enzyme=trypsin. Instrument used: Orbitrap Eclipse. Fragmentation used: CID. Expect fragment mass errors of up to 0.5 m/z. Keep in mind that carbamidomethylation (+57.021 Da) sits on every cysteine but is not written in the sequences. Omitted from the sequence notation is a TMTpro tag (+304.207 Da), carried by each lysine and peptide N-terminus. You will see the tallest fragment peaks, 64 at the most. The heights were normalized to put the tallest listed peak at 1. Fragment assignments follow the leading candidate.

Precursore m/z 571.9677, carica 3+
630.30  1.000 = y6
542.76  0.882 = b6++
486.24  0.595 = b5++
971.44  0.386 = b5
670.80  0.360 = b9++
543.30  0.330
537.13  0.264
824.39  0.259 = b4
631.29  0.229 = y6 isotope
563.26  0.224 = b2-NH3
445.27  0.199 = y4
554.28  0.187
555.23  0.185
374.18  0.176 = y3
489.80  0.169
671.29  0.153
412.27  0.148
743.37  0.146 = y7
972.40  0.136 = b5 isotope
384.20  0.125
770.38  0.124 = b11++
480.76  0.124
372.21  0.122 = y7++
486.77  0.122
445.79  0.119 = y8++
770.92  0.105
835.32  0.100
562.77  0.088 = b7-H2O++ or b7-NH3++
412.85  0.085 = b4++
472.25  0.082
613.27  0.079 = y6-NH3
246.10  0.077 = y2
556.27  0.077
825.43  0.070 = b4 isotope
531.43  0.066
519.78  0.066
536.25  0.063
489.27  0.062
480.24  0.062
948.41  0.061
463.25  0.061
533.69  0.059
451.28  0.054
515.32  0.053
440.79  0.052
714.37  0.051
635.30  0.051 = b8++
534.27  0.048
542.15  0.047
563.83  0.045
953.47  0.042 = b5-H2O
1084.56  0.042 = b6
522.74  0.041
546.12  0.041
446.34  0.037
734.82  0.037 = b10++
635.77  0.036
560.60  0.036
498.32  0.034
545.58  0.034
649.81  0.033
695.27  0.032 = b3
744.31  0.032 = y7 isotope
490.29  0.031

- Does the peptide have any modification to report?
  No, there is none to report.

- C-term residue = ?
  R (arginine).

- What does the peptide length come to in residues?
  Residues: 12.

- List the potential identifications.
  QFDEFLGQAQAR [almost certain, 99%]

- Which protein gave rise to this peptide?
  Amidohydrolase-related domain-containing protein (KY5_1740c, A0A291Q5E8), residues 40 to 51.

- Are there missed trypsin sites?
  No missed sites.

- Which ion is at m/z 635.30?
  mz=635.30; ion=b8++; description=the first 8 residues (QFDEFLGQ), charge 2+

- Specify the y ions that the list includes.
  y2, y3, y4, y6, y7 and y8.